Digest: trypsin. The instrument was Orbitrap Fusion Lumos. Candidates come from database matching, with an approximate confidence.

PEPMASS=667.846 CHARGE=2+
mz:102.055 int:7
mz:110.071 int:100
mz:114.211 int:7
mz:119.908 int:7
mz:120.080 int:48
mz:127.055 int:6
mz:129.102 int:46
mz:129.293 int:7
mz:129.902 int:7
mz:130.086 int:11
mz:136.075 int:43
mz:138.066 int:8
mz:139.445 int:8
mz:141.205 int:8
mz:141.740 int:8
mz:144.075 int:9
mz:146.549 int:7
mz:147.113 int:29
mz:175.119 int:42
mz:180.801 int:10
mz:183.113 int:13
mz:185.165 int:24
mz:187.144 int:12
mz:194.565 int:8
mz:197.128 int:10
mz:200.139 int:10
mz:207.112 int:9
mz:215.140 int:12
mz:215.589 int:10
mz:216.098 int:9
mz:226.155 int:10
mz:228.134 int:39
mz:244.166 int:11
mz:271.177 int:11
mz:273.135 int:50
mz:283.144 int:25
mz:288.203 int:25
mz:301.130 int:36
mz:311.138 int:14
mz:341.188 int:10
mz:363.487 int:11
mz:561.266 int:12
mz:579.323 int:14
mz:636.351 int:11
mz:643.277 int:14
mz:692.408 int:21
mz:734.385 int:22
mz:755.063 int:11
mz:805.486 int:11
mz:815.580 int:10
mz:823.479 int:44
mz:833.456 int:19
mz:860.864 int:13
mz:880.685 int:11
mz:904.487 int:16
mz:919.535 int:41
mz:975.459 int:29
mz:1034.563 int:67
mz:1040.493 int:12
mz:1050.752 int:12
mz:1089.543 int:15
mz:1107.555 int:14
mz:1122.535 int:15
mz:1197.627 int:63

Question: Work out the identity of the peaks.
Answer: [(175.12, "y1 +R"), (288.20, "y2 +I"), (579.32, "y4 +YQ"), (692.41, "y5 +L"), (805.49, "y6 +I"), (919.54, "y7 +N"), (1034.56, "y8 +D"), (1197.63, "y9 +Y"), (301.13, "b2 +HY"), (643.28, "b5 +DNI"), (271.18, "y2-NH3"), (273.14, "a2"), (200.14, "internal NI-CO"), (228.13, "internal NI"), (110.07, "imm(H)"), (136.08, "imm(Y)")]

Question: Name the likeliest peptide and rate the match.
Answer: HYDNILYQIR
Certainty: firm, 99%
Other possibilities: none close

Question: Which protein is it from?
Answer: Electron transfer flavoprotein subunit alpha (CTM58_05060, A0A2M8TUD1), residues 137 to 146 (other genes whose proteins hold it: 5).

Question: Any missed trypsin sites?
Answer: Zero missed sites.